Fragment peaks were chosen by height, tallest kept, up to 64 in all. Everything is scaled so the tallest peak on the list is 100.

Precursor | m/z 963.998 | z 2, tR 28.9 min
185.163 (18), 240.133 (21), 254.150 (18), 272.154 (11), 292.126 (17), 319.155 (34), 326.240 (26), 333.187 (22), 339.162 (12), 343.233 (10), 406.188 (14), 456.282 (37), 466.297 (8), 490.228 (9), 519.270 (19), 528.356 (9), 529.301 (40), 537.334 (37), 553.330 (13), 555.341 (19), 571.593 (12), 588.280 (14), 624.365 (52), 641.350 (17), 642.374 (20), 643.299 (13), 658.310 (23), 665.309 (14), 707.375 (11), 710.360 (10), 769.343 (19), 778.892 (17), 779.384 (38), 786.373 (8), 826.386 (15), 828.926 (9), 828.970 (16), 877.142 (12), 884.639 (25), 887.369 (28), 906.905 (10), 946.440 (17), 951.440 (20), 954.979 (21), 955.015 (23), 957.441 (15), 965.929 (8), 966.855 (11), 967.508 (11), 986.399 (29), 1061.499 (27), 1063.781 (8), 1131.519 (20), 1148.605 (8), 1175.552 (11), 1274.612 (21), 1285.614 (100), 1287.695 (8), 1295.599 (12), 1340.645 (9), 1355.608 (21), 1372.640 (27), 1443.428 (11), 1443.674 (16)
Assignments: b(3)-H2O = 254.150 | b(3) = 272.154 | y(3) = 319.155 | IVL internal = 326.240 | y(4) = 406.188 | b(5)-H2O = 466.297 | y(5) = 519.270 | b(6)-H2O = 537.334 | b(6) = 555.341 | y(6)-H2O = 588.280 | b(7)-H2O = 624.365 | b(7) = 642.374 | y(12)++ = 643.299 | y(15)++ = 778.892 | y(8)-H2O = 826.386 | precursor-H2O++ = 954.979 | y(10) = 1131.519 | y(12) = 1285.614 | y(13)-NH3 = 1355.608 | y(13) = 1372.640 | y(14) = 1443.674
Sequence: GTIVLASPGWTTHSISDGK
Assignment confidence: 90%
Alternatives: none close
Formula: C85H135N23O28
Monoisotopic mass: 1925.9847 Da
Cleavages seen: 9 of 18
From protein: Prostaglandin reductase 1 (PTGR1, Q14914)
Position in protein: 82-100
Protein's organism: Homo sapiens
Measured neutral mass: 1925.981 Da
Residues whose order the peaks leave open: G1-I3, P8-G9, W10-S14, D17-K19

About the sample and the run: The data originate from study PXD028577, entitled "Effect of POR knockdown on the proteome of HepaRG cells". Source organism: Homo sapiens. Conditions of this sample: strain: HepaRG; material: differentiated HepaRG cells. Proteins were digested with trypsin. Instrument for these spectra: 6550 iFunnel Q-TOF LC/MS.